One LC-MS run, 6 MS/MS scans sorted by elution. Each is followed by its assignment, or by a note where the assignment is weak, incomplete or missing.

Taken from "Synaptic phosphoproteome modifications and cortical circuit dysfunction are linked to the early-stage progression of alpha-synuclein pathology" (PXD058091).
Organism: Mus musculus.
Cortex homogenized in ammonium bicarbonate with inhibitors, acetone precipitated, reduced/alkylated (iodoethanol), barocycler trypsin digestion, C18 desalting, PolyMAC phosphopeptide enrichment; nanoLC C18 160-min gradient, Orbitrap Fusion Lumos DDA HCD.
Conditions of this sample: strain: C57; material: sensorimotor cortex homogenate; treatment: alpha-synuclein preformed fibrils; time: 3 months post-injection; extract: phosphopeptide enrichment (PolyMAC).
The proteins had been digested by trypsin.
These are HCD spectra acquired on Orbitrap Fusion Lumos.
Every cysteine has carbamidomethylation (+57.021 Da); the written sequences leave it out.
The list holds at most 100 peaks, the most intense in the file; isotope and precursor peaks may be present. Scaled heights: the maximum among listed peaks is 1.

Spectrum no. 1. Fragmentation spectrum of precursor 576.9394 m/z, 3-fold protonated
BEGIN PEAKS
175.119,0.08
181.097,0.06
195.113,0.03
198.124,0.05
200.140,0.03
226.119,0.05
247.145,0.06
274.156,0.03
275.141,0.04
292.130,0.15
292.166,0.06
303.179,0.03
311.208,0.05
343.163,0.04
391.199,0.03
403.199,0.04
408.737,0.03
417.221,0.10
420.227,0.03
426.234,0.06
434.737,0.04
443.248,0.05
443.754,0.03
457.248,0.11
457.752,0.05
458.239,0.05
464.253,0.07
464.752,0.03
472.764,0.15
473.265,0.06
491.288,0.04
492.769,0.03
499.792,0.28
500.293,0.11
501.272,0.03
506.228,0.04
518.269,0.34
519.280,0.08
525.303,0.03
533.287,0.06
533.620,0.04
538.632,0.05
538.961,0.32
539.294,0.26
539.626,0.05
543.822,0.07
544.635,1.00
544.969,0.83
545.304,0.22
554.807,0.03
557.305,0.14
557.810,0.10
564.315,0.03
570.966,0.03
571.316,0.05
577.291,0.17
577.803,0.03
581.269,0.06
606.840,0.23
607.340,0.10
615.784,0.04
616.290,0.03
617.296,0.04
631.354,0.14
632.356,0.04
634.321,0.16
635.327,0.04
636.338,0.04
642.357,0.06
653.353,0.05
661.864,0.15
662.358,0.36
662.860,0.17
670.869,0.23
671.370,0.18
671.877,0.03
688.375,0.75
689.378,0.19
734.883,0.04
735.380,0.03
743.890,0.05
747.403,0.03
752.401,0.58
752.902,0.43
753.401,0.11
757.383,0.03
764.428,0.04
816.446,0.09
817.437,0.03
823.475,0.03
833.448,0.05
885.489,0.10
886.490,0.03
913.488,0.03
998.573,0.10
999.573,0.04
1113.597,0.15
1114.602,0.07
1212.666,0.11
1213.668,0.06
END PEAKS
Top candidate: unknown
Measured neutral mass: 1727.796 Da

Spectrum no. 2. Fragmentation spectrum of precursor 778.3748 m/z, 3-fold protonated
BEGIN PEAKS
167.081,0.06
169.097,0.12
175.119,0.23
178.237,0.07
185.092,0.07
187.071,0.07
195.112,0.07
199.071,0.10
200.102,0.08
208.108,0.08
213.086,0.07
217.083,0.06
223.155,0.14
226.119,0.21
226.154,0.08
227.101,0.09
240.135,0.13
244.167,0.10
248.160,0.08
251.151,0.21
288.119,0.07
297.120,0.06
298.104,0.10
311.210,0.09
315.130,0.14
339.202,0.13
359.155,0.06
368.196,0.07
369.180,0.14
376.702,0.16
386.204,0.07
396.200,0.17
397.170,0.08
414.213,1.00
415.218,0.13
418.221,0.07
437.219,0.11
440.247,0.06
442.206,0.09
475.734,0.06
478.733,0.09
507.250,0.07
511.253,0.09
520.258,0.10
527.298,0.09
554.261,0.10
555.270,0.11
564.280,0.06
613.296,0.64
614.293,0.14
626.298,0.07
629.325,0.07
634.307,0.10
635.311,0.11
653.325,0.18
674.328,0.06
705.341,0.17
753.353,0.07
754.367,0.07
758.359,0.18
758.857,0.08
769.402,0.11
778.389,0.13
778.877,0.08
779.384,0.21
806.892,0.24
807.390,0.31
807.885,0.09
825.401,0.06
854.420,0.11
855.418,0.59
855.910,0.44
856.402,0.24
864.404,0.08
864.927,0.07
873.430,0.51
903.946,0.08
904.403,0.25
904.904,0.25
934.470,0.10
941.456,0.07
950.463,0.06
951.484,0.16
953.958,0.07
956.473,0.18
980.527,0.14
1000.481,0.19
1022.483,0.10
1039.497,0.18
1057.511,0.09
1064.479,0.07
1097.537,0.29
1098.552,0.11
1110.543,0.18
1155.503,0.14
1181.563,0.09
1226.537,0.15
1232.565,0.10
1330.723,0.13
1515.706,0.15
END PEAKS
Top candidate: MHLY[Phospho]LGAAKVEVGTEVTDYR with an M+1 precursor [less likely, 30%] or something unlisted [more likely than not, 70%]
Measured neutral mass: 2332.103 Da (M+1 peak)
Ion assignments:
- 175.119: y1
- 1039.497: y9
- 653.325: y5
- 635.311: y5-H2O
- 769.402: y14++
- 634.307: y11++
- 1022.483: y9-NH3
- 520.258: y9++
- 554.261: y4
- 511.253: y9-H2O++
- 442.206: y7++

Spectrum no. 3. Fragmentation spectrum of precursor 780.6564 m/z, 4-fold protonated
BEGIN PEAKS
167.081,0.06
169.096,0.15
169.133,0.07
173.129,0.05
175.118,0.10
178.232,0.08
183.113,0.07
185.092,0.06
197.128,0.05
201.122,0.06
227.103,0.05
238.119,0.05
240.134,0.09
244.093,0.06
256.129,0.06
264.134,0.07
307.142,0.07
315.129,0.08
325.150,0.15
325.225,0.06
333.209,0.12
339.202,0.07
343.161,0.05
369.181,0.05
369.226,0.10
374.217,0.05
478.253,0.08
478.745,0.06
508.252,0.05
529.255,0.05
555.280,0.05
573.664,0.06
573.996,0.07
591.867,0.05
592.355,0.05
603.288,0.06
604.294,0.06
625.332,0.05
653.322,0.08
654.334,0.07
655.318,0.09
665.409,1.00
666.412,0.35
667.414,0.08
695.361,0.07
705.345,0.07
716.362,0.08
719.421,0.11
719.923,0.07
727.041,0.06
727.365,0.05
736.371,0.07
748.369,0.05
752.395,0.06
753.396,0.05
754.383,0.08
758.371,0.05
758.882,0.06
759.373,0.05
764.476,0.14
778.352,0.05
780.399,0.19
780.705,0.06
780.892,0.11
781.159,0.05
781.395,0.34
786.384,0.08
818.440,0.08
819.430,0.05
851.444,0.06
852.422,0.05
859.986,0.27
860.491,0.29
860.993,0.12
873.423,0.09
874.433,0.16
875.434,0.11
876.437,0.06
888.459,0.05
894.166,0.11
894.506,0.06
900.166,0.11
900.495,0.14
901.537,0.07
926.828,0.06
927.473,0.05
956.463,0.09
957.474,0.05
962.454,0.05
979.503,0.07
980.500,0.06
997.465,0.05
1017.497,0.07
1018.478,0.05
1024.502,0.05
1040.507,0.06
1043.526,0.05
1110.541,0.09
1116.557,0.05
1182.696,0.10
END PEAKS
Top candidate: PASSPPSQSAS[Phospho]PVKPPSPGTPALHVPAKPPR [about even, 45%] or PASSPPSQS[Phospho]ASPVKPPSPGTPALHVPAKPPR [less likely, 15%] or PASSPPSQSASPVKPPS[Phospho]PGTPALHVPAKPPR [less likely, 10%] or PASSPPS[Phospho]QSASPVKPPSPGTPALHVPAKPPR [less likely, 10%] or something unlisted [less likely, 20%]
The site of the modification is ambiguous.
Protein: Caskin-1 (Caskin1, Q6P9K8); Residues: 1316-1346; Measured neutral mass: 3118.596 Da
Ion assignments for the first candidate:
- 665.409: y6
- 666.412: y6 13C
- 860.491: y17++ 13C
- 859.986: y17++
- 325.150: b4-H2O
- 169.096: b2
- 764.476: y7
- 860.993: y17++ 13C2
- 333.209: y6++
- 719.421: y14++
- 175.118: y1
- 1182.696: y11
- 369.226: y3
- 667.414: y6 13C2
- 719.923: y14++ 13C
- 573.996: y17+++ 13C
- 901.537: y8
- 325.225: PVK internal
- 573.664: y17+++
- 256.129: b3
- 343.161: b4
- 238.119: b3-H2O
- 591.867: y11++

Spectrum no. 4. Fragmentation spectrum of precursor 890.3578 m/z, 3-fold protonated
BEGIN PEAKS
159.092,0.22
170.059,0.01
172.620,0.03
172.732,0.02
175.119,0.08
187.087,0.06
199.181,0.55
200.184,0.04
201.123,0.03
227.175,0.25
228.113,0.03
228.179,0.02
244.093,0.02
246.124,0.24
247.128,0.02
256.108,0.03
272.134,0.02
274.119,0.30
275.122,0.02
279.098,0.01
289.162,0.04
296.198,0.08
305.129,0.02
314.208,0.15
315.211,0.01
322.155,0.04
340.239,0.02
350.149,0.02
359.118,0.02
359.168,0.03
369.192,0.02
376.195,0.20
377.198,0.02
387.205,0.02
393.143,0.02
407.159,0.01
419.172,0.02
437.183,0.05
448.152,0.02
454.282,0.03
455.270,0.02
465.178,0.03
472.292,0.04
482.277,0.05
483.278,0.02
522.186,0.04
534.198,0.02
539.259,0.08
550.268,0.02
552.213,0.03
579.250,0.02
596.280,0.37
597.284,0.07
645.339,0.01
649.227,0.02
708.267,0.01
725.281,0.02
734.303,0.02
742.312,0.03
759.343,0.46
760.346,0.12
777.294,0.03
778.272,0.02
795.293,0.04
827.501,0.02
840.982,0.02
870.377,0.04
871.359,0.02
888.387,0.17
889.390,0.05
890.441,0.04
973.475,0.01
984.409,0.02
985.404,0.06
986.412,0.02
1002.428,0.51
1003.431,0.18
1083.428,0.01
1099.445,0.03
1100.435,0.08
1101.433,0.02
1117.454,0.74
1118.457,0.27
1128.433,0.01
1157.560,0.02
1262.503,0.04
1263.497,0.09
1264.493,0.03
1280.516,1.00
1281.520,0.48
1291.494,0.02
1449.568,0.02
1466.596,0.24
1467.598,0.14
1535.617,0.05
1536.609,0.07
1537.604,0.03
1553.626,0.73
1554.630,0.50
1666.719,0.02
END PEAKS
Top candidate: no reliable match
Measured neutral mass: 2668.052 Da

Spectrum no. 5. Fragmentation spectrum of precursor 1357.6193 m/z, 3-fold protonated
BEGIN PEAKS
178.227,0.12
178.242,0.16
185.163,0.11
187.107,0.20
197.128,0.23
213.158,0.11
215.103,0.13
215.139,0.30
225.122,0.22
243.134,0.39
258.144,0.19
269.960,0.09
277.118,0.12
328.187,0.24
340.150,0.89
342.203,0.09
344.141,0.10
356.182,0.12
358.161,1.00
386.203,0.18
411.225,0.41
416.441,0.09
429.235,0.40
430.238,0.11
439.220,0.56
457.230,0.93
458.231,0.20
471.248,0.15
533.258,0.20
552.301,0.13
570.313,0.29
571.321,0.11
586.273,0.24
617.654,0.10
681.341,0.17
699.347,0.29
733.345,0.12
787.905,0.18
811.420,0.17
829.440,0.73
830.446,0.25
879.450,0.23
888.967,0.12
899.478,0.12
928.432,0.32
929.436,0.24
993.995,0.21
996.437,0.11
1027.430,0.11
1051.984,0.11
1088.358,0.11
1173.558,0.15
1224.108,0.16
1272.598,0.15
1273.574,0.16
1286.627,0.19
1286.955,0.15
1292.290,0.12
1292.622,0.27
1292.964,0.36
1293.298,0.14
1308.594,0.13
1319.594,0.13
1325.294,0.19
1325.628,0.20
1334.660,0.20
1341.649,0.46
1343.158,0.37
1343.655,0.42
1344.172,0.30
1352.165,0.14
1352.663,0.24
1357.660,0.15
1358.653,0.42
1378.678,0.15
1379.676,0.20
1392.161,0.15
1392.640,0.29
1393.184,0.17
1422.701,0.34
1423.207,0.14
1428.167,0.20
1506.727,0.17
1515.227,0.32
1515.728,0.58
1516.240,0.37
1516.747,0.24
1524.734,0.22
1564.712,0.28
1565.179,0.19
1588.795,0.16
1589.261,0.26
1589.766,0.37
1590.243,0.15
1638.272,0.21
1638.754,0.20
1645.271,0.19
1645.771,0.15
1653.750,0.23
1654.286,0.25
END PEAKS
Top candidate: EIDVLEFGESAPAASKENSAAPS[Phospho]PGRPQSAS[Phospho]PAKEEQK with an M+1 precursor [about even, 45%] or EIDVLEFGESAPAASKENSAAPSPGRPQS[Phospho]AS[Phospho]PAKEEQK with an M+1 precursor [less likely, 15%] or EIDVLEFGES[Phospho]APAASKEN[Deamidated]SAAPSPGRPQSAS[Phospho]PAKEEQK [less likely, 10%] or EIDVLEFGES[Phospho]APAASKENSAAPSPGRPQSAS[Phospho]PAKEEQK with an M+1 precursor [less likely, 10%] or something unlisted [less likely, 20%]
Measured neutral mass: 4069.836 Da (M+1 peak)
Ion assignments for the first candidate:
- 358.161: b3
- 457.230: b4
- 340.150: b3-H2O
- 829.440: y7
- 439.220: b4-H2O
- 429.235: a4
- 243.134: b2
- 928.432: y17-H3PO4++
- 215.139: a2
- 570.313: b5
- 699.347: b6
- 830.446: y7 13C
- 328.187: IDV internal
- 225.122: b2-H2O
- 533.258: y4
- 458.231: b4 13C
- 187.107: DV-CO internal
- 258.144: y2-NH3
- 386.203: y3-H2O
- 811.420: y7-H2O
- 681.341: b6-H2O
- 552.301: b5-H2O
- 215.103: DV internal
- 277.118: EF internal
- 213.158: VL internal
- 996.437: y8
- 571.321: b5 13C
- 185.163: VL-CO internal
- 430.238: a4 13C
- 342.203: VLE internal

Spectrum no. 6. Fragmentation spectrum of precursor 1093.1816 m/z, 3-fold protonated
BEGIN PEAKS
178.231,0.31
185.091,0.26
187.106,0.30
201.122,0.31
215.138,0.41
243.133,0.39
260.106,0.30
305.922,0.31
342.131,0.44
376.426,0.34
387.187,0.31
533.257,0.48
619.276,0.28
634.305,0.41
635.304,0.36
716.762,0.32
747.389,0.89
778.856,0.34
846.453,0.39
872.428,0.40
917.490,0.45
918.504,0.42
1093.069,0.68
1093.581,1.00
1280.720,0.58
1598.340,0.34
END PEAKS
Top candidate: LESLLGKYVEDTDGSS[Phospho]PEDLMAVLTGAEEK with an M+1 precursor [less likely, 25%] or LES[Phospho]LLGKYVEDTDGSSPEDLMAVLTGAEEK with an M+1 precursor [less likely, 15%] or LESLLGKYVEDTDGS[Phospho]SPEDLMAVLTGAEEK with an M+1 precursor [less likely, 10%] or LESLLGKY[Phospho]VEDTDGSSPEDLMAVLTGAEEK with an M+1 precursor [less likely, 5%] or something unlisted [about even, 45%]
The site of the modification is ambiguous.
Measured neutral mass: 3276.523 Da (M+1 peak)
Ion assignments for the first candidate:
- 747.389: y7
- 533.257: y5
- 917.490: y9
- 342.131: PED internal
- 634.305: y6
- 215.138: a2
- 243.133: b2
- 846.453: y8
- 635.304: y6 13C
- 201.122: SL internal
- 387.187: y3-H2O